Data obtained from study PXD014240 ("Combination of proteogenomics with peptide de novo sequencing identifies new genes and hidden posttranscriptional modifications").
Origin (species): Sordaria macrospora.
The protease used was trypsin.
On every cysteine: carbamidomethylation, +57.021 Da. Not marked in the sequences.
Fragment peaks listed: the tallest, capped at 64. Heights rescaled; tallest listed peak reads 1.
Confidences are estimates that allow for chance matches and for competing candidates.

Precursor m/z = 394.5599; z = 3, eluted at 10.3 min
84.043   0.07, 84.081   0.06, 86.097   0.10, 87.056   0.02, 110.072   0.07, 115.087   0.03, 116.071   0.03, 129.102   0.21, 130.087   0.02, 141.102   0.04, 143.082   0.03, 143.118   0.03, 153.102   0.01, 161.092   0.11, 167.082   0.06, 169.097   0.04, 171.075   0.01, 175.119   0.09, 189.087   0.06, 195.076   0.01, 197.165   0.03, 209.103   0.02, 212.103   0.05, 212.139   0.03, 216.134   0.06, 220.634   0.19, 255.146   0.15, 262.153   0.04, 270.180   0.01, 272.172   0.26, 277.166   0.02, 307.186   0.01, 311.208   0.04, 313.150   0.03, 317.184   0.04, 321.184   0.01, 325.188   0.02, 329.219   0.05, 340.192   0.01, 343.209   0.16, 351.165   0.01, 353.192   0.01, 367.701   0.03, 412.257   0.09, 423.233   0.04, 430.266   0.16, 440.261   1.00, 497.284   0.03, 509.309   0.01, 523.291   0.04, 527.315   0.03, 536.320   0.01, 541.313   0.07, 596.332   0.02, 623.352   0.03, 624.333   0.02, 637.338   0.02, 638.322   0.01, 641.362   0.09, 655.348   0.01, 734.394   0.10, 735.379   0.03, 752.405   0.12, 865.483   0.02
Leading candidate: TSKLPNTPAPR
Confidence in the match: 99%
Mods: none; Molecular formula: C51H88N16O16; Intensity explained: 80%; Cleavages seen: 9 of 10; Protein: Uncharacterized protein (SMACR_03183, A0A8S8ZYU0); Taxon: Sordaria macrospora; Neutral mass: 1180.658 Da
Assigned peaks:
y4: 440.261
y2: 272.172
y4 2+: 220.634
b4: 430.266
y3: 343.209
y2-NH3: 255.146
y7: 752.405
a2: 161.092
Imm-L/I: 86.097
y7-H2O: 734.394
y1: 175.119
b4-H2O: 412.257
b6: 641.362
y5: 541.313
internal SK: 216.134
b2: 189.087
Imm-K-NH3: 84.081
internal SKL: 329.219
internal PN: 212.103
b3: 317.184
internal SKL-H2O: 311.208
internal PA-CO: 141.102
internal PA: 169.097
y4-NH3: 423.233
y5-H2O 2+: 262.153
internal PNT: 313.150
b5: 527.315
y7-H2O 2+: 367.701
y7-NH3: 735.379
b6-H2O: 623.352
Imm-N: 87.056
b6-NH3: 624.333
y6-H2O: 637.338
y8: 865.483
internal LPN: 325.188
b6 2+: 321.184
y6: 655.348
b2-H2O: 171.075
b5-H2O: 509.309
y6-NH3: 638.322